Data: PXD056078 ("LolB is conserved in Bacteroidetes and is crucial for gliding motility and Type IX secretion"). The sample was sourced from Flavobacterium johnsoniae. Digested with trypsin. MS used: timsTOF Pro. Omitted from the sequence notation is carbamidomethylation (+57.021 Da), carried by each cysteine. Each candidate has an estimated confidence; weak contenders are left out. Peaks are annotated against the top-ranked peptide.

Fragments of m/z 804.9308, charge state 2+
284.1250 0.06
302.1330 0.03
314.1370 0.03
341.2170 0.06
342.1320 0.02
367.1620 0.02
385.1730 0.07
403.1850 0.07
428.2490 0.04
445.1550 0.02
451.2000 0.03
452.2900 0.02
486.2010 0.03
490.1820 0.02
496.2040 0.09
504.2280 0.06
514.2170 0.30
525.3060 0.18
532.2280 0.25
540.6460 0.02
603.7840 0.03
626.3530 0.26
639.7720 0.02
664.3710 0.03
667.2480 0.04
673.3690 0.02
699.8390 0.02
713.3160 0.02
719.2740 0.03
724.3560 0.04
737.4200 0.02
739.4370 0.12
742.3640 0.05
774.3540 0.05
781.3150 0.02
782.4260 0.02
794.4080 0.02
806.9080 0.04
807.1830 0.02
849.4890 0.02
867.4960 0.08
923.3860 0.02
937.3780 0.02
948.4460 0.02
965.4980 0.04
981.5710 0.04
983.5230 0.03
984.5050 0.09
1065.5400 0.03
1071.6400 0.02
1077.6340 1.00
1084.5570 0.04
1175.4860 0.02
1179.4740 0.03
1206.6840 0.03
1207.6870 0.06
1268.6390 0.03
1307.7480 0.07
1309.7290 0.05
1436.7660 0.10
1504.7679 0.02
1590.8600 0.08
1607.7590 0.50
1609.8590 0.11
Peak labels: 341.2170: y3, 428.2490: y4, 525.3060: y5, 626.3530: y6, 739.4370: y7, 867.4960: y8, 1077.6340: y10, 1206.6840: y11, 1436.7660: y13, 302.1330: b3, 403.1850: b4, 532.2280: b5, 742.3640: b7, 1084.5570: b10, 1268.6390: b12, 849.4890: y8-H2O, 284.1250: b3-H2O, 385.1730: b4-H2O, 514.2170: b5-H2O, 724.3560: b7-H2O, 965.4980: b9-H2O, 504.2280: a5, 452.2900: internal-PIQI
Sequences that fit:
* ATETEPIQITPSPPK	99%
Modifications: none
Formula: C71H117N17O25
Species: Flavobacterium johnsoniae
Observed mass: 1607.847 Da